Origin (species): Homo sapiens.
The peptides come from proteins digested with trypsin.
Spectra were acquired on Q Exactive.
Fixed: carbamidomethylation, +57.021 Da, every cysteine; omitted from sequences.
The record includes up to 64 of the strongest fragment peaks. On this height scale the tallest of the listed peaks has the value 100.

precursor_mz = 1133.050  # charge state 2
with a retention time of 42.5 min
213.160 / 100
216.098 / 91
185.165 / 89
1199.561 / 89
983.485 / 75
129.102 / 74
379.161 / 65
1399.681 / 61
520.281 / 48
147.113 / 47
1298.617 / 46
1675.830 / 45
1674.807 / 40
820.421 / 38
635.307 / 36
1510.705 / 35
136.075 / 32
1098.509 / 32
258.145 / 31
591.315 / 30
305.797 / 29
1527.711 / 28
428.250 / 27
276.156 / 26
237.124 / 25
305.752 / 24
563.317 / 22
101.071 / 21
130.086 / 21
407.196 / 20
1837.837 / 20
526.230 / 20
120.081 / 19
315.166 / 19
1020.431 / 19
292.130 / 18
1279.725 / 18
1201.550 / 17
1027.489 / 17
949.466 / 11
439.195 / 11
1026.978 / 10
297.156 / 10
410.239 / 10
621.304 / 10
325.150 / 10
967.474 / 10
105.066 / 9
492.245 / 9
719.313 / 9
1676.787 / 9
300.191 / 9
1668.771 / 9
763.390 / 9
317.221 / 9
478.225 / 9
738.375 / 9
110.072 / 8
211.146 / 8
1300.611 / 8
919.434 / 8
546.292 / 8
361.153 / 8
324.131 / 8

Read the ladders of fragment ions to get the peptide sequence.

The precursor, m/z 1133.050 with charge state 2+, has neutral mass 2264.085 Da.

y-ion ladder, read starting at the C-terminus, from H2O plus a proton (19.018):
y1 147.113: +128.095 = K
y2 276.156: +129.043 = E
y3 407.196: +131.040 = M
y4 520.281: +113.085 = L/I
y5 635.307: +115.026 = D
y6 763.390: +128.083 = K
y7 820.421: +57.031 = G
y8 983.485: +163.064 = Y
y9 1098.509: +115.024 = D
y10 1199.561: +101.052 = T
y11 1298.617: +99.056 = V
y12 1399.681: +101.064 = T
y14 1674.807: +275.126 = tentatively F + Q, or K + M(+15.99), order unknown
Last y ion to whole peptide (MH+): 590.29 = an open gap

b series from the N-terminal end, starting value H+ (1.007):
b2 213.160: +212.153 = tentatively L/I + V, order unknown
b3 300.191: +87.031 = S
b4 428.250: +128.059 = Q
b5 591.315: +163.065 = Y
b6 738.375: +147.060 = F
b8 967.474: +229.099 = tentatively Q + T, order unknown

b 738.375 plus y 1399.681 differs from the neutral mass plus two protons by 128.04 = Q

So far the sequence reads (212.153 Da)SQYFQTVTDYGKDLMEK, with masses in place of the unread parts. Leu and Ile weigh the same, so both are written L.

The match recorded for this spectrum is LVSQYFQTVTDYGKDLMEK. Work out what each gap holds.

212.153 = LV (calculated 212.152)
Its calculated mass is 2264.103 Da, and the precursor gives 2264.085.

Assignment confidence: 90%
Peak assignments: [(213.160, "b2"), (216.098, "int(SQ)"), (185.165, "a2"), (1199.561, "y10"), (983.485, "y8"), (129.102, "y1-H2O"), (379.161, "int(SQY)"), (1399.681, "y12"), (520.281, "y4"), (147.113, "y1"), (1298.617, "y11"), (1674.807, "y14"), (820.421, "y7"), (635.307, "y5"), (1510.705, "y13-NH3"), (136.075, "immonium Y"), (1098.509, "y9"), (258.145, "y2-H2O"), (591.315, "b5"), (1527.711, "y13"), (428.250, "b4"), (276.156, "y2"), (563.317, "a5"), (101.071, "immonium Q"), (130.086, "y1-NH3"), (407.196, "y3"), (1837.837, "y15"), (526.230, "int(SQYF)"), (120.081, "immonium F"), (315.166, "int(VSQ)"), (292.130, "int(QY)"), (949.466, "b8-H2O"), (439.195, "int(QYF)"), (1026.978, "y17²⁺"), (297.156, "int(VSQ-H2O)"), (410.239, "b4-H2O"), (967.474, "b8"), (300.191, "b3"), (763.390, "y6"), (738.375, "b6"), (919.434, "y15²⁺"), (361.153, "int(SQY-H2O)")]